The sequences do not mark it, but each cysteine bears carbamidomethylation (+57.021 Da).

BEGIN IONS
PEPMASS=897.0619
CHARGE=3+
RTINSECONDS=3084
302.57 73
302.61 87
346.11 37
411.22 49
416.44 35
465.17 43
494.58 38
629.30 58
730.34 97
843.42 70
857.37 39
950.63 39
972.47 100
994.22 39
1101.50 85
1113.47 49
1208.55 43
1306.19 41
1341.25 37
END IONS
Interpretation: STQGWAHEESLSQM[Oxidation]EEITSMYTK
Confidence in the match: 90%
Lower-ranked matches: none found
PTMs: oxidation on M14; Calculated mass: 2688.1683 Da; Mass error: -1.7 ppm; Organism: Aspergillus brasiliensis; Measured neutral mass: 2688.164 Da; Stretches of unproven order: S1-S10, L11-M14, S19-M20, Y21-K23
Fragment annotation: 411.22 -> y3+, 629.30 -> y5+, 730.34 -> y6+, 843.42 -> y7+, 972.47 -> y8+, 1101.50 -> y9+, 1113.47 -> b10+, 1208.55 -> b11-H2O+

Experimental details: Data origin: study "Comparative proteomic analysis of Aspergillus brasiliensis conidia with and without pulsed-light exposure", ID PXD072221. Organism(s): Aspergillus brasiliensis CBS 101740. Sample details: strain: CBS 101740; material: conidia; treatment: untreated control; dose: 0 J/cm2. Enzyme used for proteolysis: trypsin. Source instrument: Q Exactive HF.